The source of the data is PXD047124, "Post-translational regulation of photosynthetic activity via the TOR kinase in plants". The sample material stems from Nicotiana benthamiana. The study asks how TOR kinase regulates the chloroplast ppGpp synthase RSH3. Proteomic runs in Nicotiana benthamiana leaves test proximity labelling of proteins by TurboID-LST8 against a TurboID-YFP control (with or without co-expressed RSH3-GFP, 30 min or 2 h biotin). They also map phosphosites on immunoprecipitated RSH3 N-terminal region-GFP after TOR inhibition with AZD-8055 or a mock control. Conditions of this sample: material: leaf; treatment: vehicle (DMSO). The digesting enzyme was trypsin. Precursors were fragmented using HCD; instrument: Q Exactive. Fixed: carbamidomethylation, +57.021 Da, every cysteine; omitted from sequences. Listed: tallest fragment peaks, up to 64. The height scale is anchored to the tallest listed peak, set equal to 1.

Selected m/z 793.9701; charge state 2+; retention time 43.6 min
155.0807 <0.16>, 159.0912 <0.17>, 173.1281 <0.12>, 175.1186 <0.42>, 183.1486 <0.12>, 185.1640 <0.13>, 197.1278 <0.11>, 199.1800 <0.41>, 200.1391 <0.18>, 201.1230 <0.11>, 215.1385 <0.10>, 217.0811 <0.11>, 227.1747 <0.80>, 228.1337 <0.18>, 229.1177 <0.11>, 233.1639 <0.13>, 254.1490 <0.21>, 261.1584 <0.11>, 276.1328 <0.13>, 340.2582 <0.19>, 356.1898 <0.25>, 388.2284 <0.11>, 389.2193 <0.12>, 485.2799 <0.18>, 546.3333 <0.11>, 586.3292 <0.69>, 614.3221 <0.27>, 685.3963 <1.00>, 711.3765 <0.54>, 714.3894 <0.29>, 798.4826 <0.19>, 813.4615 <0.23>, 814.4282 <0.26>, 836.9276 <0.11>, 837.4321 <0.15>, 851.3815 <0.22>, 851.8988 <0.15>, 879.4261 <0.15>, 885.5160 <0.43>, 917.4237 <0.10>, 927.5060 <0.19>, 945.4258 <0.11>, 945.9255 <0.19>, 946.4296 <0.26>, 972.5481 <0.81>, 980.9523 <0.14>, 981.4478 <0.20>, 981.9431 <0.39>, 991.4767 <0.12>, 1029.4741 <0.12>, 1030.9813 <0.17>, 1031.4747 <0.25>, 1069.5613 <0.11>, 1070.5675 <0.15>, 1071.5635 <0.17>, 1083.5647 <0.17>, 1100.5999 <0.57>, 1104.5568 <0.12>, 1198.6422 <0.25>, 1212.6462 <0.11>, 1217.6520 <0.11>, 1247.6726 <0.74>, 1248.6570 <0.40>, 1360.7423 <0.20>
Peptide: LLIFQSSLPSLGVGR - confident, 99%
Modifications: none | Chemical formula: C73H123N19O20 | Calculated monoisotopic mass: 1585.9192 Da | Error: +4.1 ppm | Share of listed intensity explained: 39% | Cleavages seen: 9 of 14 | Stretches of unproven order: P9-L11, G12-G14
Ion assignments: 685.3963 y_7, 972.5481 y_10, 227.1747 b_2, 1247.6726 y_12, 1100.5999 y_11, 885.5160 y_9, 175.1186 y_1, 199.1800 a_2, 1360.7423 y_13, 798.4826 y_8, 340.2582 b_3, 1083.5647 y_11-NH3, 389.2193 int IFQ, 388.2284 y_4